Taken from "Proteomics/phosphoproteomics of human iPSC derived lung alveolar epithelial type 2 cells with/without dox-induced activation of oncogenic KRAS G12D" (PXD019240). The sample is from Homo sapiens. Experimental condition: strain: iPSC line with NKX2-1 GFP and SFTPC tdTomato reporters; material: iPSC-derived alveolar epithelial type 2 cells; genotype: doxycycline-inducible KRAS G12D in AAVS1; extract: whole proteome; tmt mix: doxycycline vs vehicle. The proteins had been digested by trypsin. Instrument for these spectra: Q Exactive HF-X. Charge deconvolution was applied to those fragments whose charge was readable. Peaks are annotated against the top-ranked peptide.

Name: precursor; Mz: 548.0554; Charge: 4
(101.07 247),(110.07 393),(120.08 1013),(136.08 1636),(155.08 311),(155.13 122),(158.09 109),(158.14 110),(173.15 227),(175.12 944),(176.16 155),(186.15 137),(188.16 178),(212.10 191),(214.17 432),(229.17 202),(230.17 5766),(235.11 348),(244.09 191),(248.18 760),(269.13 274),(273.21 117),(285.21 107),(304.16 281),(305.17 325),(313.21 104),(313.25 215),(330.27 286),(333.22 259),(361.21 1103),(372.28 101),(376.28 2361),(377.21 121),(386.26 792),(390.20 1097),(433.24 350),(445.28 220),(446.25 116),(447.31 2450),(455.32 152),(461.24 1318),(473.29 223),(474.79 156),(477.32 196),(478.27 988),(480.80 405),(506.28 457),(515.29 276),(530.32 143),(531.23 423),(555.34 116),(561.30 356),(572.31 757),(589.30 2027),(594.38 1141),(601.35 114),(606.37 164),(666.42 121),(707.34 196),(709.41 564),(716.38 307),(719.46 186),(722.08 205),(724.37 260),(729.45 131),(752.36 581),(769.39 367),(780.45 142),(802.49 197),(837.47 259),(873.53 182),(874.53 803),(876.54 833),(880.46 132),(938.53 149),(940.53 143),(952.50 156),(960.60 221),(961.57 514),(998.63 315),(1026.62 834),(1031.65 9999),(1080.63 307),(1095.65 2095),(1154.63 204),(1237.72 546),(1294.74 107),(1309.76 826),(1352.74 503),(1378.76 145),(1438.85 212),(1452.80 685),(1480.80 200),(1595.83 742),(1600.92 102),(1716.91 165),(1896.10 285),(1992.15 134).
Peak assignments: Q immonium (101.07); F immonium (120.08); Y immonium (136.08); cleaved tag (230.17); DGA internal (244.09); y1 (376.28); y2 (447.31); K(tmt)DG internal (530.32); y3 (594.38); K(tmt)DGA internal (601.35); y4 (709.41); y5 (780.45); y6 (837.47); b5 (880.46); y7 (952.50); b6 (1237.72); y8 (1309.76); b7 (1352.74); a9 (1452.80); b9 (1480.80); b10 (1595.83)
Peptide call: C(cam)AQYK(tmt)K(tmt)DGADFAK(tmt)
Confidence: firm
Alternatives: -
Mods: carbamidomethylation on C1, a TMT 6/10/11-plex tag on K5, a TMT 6/10/11-plex tag on K6 and a TMT 6/10/11-plex tag on K13 | Elemental formula: C89[13C]12H160N21[15N]3O27S | Theoretical neutral mass: 2188.1919 Da | Share of listed intensity explained: 34% | Bonds covered: 8 of 12 | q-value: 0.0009 | Measured neutral mass: 2188.192 Da